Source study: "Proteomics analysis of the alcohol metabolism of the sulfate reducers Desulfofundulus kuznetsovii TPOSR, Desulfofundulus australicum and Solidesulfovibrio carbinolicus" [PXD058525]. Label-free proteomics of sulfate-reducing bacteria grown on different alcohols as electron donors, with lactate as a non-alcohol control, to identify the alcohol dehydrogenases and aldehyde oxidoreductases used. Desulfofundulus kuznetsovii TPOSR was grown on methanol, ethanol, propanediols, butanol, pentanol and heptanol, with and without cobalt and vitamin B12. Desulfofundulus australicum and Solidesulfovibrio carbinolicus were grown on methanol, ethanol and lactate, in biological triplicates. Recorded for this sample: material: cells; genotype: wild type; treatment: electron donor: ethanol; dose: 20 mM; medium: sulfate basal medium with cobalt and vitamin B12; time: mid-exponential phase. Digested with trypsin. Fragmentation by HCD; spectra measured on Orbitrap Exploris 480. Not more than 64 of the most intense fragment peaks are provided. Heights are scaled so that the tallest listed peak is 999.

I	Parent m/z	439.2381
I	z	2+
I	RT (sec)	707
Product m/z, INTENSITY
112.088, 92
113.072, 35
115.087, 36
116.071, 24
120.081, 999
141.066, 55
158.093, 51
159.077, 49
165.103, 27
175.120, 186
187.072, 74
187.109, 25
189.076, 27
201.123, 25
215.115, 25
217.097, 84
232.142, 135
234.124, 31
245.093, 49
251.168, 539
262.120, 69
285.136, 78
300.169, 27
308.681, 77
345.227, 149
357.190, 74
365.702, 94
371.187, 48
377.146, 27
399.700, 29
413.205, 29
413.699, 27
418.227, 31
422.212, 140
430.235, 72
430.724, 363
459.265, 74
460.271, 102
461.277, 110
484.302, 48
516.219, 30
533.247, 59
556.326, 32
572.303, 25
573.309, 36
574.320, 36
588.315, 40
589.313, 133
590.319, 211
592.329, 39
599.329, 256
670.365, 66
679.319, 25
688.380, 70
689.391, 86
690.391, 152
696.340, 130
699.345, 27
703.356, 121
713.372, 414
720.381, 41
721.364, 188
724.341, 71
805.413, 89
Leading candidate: FNDRLGR
Match confidence: almost certain
Formula: C37H60N14O11 | Cleavages seen: 6 of 6 | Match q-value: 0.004 | Protein match: Uncharacterized protein (C3Y92_01315, A0A4P6HLI5) | Residues: 269-275 | Order not fixed by the main ion series: none
Peak identities:
m/z 112.088: immonium R-NH3
m/z 120.081: immonium F
m/z 158.093: y1-NH3
m/z 175.120: y1
m/z 215.115: y2-NH3
m/z 232.142: y2
m/z 234.124: a2
m/z 245.093: b2-NH3
m/z 251.168: y4++
m/z 262.120: b2
m/z 300.169: y5-NH3++
m/z 308.681: y5++
m/z 345.227: y3
m/z 357.190: y6-NH3++
m/z 365.702: y6++
m/z 377.146: b3
m/z 430.235: precursor-H2O++
m/z 430.724: precursor-NH3++
m/z 484.302: y4-NH3
m/z 516.219: b4-NH3
m/z 533.247: b4
m/z 599.329: y5-NH3
m/z 703.356: b6
m/z 713.372: y6-NH3